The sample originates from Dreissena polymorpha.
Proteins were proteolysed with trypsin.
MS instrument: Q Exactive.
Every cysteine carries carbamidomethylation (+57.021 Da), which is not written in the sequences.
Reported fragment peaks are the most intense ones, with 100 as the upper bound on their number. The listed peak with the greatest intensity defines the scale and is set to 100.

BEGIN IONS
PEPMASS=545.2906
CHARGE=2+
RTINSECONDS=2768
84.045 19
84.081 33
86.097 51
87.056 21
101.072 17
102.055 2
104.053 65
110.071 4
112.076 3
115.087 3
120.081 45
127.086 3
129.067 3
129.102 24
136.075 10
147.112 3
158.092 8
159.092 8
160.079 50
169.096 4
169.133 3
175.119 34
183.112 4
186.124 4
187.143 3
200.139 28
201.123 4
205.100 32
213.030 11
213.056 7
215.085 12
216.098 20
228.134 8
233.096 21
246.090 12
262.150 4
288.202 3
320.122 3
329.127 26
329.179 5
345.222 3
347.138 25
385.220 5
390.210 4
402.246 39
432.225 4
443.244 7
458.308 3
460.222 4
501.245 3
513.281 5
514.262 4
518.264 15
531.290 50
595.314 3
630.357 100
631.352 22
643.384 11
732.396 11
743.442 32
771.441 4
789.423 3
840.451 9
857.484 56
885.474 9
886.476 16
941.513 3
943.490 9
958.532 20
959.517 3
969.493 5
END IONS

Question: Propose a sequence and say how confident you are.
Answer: MTNIVEGGLR (prob. 0.99)

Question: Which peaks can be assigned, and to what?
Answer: [(630.357, "y6"), (104.053, "Imm-M"), (857.484, "y8"), (86.097, "Imm-L/I"), (531.290, "y5"), (402.246, "y4"), (175.119, "y1"), (205.100, "a2"), (743.442, "y7"), (200.139, "NI-CO internal"), (329.127, "b3-H2O"), (347.138, "b3"), (233.096, "b2"), (87.056, "Imm-N"), (958.532, "y9"), (216.098, "TN internal"), (84.045, "Imm-E-H2O"), (215.085, "b2-H2O"), (840.451, "y8-NH3"), (158.092, "y1-NH3"), (228.134, "NI internal"), (513.281, "y5-H2O"), (385.220, "y4-NH3"), (432.225, "a4"), (514.262, "y5-NH3"), (460.222, "b4"), (288.202, "y2"), (345.222, "y3"), (941.513, "y9-NH3"), (102.055, "Imm-E")]